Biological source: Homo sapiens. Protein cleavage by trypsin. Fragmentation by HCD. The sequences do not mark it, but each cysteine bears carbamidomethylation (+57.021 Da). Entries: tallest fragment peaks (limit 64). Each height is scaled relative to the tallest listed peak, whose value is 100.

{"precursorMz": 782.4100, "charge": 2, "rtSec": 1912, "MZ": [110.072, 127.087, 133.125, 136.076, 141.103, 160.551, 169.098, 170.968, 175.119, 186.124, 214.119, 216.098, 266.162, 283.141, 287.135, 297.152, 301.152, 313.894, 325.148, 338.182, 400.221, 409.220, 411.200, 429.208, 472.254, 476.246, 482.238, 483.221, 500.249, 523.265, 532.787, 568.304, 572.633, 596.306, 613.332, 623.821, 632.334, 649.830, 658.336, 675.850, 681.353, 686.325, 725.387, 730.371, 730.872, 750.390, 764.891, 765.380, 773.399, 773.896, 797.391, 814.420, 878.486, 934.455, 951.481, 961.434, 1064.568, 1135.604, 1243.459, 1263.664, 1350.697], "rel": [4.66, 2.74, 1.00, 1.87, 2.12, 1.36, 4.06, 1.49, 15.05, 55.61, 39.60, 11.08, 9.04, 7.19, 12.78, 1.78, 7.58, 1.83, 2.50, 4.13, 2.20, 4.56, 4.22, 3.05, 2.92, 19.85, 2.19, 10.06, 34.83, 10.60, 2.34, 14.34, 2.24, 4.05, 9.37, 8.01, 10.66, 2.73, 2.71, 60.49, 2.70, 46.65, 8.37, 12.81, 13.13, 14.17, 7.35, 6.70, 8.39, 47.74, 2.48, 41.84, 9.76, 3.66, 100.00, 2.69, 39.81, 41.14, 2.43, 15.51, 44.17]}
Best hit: NVSQAIHKYNAYR (almost certain, 99%)
Precursor error: +6.4 ppm
Intensity explained: 91%
Cleavages seen: 12 of 12
Protein match: DNA polymerase beta (POLB, P06746)
Residues: 28-40
Observed mass: 1562.805 Da
Residues whose order the peaks leave open: none
Marked peaks: imm(H) = 110.07, imm(Y) = 136.08, y1 = 175.12, a2 = 186.12, b2 = 214.12, int(SQ) = 216.10, int(HK) = 266.16, b3-H2O = 283.14, int(SQA) = 287.14, b3 = 301.15, y2 = 338.18, int(SQAI) = 400.22, y3 = 409.22, b4-H2O = 411.20, b4 = 429.21, a5 = 472.25, y7++ = 476.25, b5-H2O = 482.24, b5-NH3 = 483.22, b5 = 500.25, y4 = 523.27, y8++ = 532.79, y9++ = 568.30, b6-NH3 = 596.31, b6 = 613.33, y10-NH3++ = 623.82, y10++ = 632.33, y11++ = 675.85, y5 = 686.33, y12++ = 725.39, b7 = 750.39, precursor-H2O++ = 773.40, precursor-NH3++ = 773.90, y6-NH3 = 797.39, y6 = 814.42, b8 = 878.49, y7-NH3 = 934.46, y7 = 951.48, y8 = 1064.57, y9 = 1135.60, y10 = 1263.66, y11 = 1350.70